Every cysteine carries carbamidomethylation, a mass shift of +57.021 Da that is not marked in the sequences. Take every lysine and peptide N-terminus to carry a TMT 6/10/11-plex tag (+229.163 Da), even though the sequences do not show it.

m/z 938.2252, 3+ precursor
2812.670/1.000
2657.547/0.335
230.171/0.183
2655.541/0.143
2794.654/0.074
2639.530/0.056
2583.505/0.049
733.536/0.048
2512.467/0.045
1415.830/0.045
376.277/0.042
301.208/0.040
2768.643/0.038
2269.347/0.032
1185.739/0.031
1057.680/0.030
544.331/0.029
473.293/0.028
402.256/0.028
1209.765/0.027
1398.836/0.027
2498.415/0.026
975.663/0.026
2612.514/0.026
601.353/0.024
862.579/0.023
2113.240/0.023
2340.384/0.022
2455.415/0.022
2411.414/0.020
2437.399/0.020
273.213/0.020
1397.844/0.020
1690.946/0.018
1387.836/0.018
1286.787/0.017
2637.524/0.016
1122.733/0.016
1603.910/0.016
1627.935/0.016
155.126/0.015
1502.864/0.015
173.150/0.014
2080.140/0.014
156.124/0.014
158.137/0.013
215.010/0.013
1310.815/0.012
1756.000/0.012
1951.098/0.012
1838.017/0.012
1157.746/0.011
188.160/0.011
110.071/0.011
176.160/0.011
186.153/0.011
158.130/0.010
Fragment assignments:
376.28 y1
733.54 y2
862.58 y3
975.66 y4
1122.73 y5
1209.77 y6
1310.82 y7
1397.84 y8
1627.94 y10
1756.00 y11
2113.24 y12
2269.35 y14
2340.38 y15
2411.41 y16
2512.47 y17
301.21 b1
402.26 b2
473.29 b3
544.33 b4
601.35 b5
1057.68 b7
1185.74 b8
1286.79 b9
1415.83 b10
1502.86 b11
1603.91 b12
1690.95 b13
1838.02 b14
1951.10 b15
2080.14 b16
2437.40 b17
273.21 a1
1157.75 a8
1387.84 a10
2812.67 p
230.17 whole tag
1398.84 y8 iso1
Best hit: ATAAGVKQTESTSFLEKK (99%)
Modified residues: only the fixed ones
Precursor mass error: +0.7 ppm
Matched intensity: 69%
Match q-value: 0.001
From protein: Proteasome subunit alpha type-6 (PSMA6, P60900)
Residues whose order the peaks leave open: none

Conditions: The sample material stems from Homo sapiens. Experimental condition: strain: iPSC line with NKX2-1 GFP and SFTPC tdTomato reporters; material: iPSC-derived alveolar epithelial type 2 cells; genotype: doxycycline-inducible KRAS G12D in AAVS1; extract: whole proteome; tmt mix: doxycycline vs vehicle. Enzyme: trypsin. The data come from Q Exactive HF-X. Processing: isotope clusters collapsed and converted to charge 1; other peaks left as measured.